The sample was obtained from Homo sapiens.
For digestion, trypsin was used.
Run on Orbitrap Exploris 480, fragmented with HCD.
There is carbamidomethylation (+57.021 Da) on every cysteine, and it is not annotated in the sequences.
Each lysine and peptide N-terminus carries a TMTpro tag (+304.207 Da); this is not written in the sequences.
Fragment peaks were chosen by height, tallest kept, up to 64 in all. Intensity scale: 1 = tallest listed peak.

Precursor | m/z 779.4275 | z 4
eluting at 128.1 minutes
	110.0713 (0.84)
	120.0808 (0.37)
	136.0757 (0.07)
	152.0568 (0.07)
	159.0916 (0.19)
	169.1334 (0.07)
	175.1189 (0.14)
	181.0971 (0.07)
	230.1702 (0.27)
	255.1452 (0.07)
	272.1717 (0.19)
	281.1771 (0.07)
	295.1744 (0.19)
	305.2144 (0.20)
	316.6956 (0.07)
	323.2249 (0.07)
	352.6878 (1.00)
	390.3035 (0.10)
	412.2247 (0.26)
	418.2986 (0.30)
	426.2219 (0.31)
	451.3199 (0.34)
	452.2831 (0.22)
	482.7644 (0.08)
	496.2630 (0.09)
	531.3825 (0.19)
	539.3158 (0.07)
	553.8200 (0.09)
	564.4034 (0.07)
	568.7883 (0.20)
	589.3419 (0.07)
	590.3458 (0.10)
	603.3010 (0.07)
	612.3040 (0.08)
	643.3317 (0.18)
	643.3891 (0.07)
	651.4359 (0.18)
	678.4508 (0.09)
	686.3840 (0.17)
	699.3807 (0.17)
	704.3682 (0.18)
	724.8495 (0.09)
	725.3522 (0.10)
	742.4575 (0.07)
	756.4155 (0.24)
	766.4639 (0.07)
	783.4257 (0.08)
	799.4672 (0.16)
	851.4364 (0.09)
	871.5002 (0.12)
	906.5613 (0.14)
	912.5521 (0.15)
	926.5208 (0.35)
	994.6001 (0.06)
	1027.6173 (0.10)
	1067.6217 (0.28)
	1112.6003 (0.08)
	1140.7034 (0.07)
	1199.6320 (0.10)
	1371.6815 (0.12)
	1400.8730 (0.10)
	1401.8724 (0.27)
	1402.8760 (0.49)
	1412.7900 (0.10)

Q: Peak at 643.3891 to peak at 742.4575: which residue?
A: Delta = 99.0684; match: valine (V) (residue mass 99.0684).

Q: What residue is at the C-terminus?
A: R, arginine.

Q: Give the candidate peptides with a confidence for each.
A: YAFLLHGYQPAHPTFPVEVLINAGR (confident, 99%)

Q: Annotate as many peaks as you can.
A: immonium H 110.0713, immonium F 120.0808, y_10 1067.6217, intact tag 305.2144, b_3 686.3840, b_9++ 699.3807, b_4 799.4672, b_5 912.5521, y_1 175.1189, y_8 871.5002, y_13 1412.7900, b_7++ 553.8200, b_11++ 783.4257, y_6 643.3891, immonium Y 136.0757, b_2 539.3158, y_7 742.4575
Apparently also in the isolation window: FHDFLGDSWGILFSHPR/3 at m/z 779.07, with y_2 272.1717, y_4 496.2630, b_2 589.3419, y_5 643.3317, b_3 704.3682, y_6 756.4155, b_4 851.4364, y_8 926.5208, y_9 1112.6003, y_10 1199.6320, y_12 1371.6815